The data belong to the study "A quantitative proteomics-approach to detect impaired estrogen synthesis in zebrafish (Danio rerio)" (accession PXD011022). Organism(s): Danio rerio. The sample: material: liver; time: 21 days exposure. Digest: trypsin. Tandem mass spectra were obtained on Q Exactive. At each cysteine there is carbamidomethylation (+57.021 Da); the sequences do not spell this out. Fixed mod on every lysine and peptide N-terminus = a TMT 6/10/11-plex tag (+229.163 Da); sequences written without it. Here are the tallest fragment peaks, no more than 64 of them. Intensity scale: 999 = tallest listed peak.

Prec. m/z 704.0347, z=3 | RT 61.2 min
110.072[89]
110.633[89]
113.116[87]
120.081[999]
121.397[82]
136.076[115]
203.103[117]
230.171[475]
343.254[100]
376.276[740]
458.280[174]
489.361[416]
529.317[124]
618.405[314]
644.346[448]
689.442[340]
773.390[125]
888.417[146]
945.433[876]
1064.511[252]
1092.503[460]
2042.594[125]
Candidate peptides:
- IDADEDGFVTEAELK - 99%
Formula: C87[13C]8H150N18[15N]2O33
Calculated mass: 2109.0883 Da
Explained intensity: 89%
Stretches of unproven order: V9-E11
Matched peaks:
m/z 376.276: y1
m/z 489.361: y2
m/z 618.405: y3
m/z 689.442: y4
m/z 343.254: b1
m/z 458.280: b2
m/z 529.317: b3
m/z 644.346: b4
m/z 773.390: b5
m/z 888.417: b6
m/z 945.433: b7
m/z 1092.503: b8
m/z 1064.511: a8
m/z 120.081: imm F
m/z 230.171: intact tag